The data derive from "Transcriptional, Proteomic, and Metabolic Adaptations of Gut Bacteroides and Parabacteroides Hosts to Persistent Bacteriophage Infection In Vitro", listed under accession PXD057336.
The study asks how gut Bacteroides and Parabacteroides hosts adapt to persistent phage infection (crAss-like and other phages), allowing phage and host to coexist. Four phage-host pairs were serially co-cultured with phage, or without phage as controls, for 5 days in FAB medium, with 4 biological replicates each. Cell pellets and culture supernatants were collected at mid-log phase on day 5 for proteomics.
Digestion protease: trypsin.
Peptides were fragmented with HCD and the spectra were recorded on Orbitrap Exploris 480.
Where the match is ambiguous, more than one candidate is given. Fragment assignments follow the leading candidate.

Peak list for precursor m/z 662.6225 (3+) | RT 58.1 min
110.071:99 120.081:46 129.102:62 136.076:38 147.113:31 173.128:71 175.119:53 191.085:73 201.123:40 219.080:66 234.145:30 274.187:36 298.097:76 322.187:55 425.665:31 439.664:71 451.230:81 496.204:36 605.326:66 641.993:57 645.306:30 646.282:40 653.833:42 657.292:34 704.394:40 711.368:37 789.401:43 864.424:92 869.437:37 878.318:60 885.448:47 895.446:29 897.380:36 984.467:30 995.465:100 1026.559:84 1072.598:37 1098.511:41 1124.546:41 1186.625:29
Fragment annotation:
| m/z | ion |
|---|---|
| 110.071 | immonium H |
| 175.119 | y1+ |
| 439.664 | b8++ |
| 496.204 | b9++ |
| 605.326 | y5+ |
| 704.394 | y6+ |
| 864.424 | y7+ |
| 878.318 | b8+ |
| 897.380 | b16-H2O++ |
| 995.465 | y8+ |
Peptide call: NGMDHADHIMC[Carbamidomethyl]VSELTR (90%)
Modified residues: carbamidomethylation on C11
Backbone bonds with an ion: 6 of 16
Probably co-isolated: M[Oxidation]ATIDKLTNDGTYSNLSK, 3+, precursor 663.33. Ions: y1+ 147.113, b2+ 219.080, y2+ 234.145, y6+ 711.368, y8+ 869.437, y9+ 984.467, y10+ 1098.511